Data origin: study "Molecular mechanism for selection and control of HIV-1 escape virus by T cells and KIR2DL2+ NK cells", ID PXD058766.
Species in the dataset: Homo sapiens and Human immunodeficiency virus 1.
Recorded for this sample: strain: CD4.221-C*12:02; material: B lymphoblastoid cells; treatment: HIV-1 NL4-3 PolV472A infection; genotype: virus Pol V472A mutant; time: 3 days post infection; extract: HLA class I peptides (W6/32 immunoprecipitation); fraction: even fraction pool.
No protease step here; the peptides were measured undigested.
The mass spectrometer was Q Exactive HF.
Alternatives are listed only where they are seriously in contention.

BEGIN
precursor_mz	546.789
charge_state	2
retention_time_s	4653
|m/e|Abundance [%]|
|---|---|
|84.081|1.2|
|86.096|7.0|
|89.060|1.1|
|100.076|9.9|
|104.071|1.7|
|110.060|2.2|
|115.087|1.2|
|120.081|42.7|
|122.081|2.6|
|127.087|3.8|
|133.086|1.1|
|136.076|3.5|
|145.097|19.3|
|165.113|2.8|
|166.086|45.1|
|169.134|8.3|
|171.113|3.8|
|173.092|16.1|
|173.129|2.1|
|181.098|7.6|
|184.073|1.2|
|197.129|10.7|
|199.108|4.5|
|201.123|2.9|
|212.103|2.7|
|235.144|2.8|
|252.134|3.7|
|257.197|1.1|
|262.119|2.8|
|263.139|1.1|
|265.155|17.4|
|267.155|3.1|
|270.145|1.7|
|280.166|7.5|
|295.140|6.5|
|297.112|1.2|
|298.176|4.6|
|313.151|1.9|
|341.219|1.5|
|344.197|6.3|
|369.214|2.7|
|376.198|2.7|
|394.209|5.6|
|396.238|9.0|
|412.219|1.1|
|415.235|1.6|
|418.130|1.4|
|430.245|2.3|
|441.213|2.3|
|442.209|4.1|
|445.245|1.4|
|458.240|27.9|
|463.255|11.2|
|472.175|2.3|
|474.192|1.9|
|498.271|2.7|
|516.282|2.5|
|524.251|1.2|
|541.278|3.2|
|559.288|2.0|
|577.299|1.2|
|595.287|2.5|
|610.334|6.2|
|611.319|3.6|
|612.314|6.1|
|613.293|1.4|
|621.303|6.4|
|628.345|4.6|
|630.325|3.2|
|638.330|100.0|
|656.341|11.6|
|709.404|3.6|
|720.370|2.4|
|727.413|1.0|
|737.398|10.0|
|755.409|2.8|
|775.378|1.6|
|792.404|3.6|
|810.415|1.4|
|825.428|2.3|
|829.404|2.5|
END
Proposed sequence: ATPVFNPTVF (confident)
Modifications: none | Intensity explained: 47% | Bond coverage: 7 of 9 | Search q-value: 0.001 | Protein: Muscleblind-like protein 3 (MBNL3, Q9NUK0) | Precursor neutral mass: 1091.563 Da
Interpreted peaks:
mz,ion
166.086,y1
265.155,y2
463.255,y4
577.299,y5
173.092,b2
270.145,b3
369.214,b4
516.282,b5
630.325,b6
445.245,y4-18
559.288,y5-18
252.134,b3-18
498.271,b5-18
612.314,b6-18
613.293,b6-17
810.415,b8-18
145.097,a2
341.219,a4
280.166,int(TPV-18)
295.140,int(NPT-18)
298.176,int(TPV)
313.151,int(NPT)
344.197,int(PVF)
412.219,int(NPTV)
458.240,int(PVFN)
656.341,int(PVFNPT)
120.081,imm(F)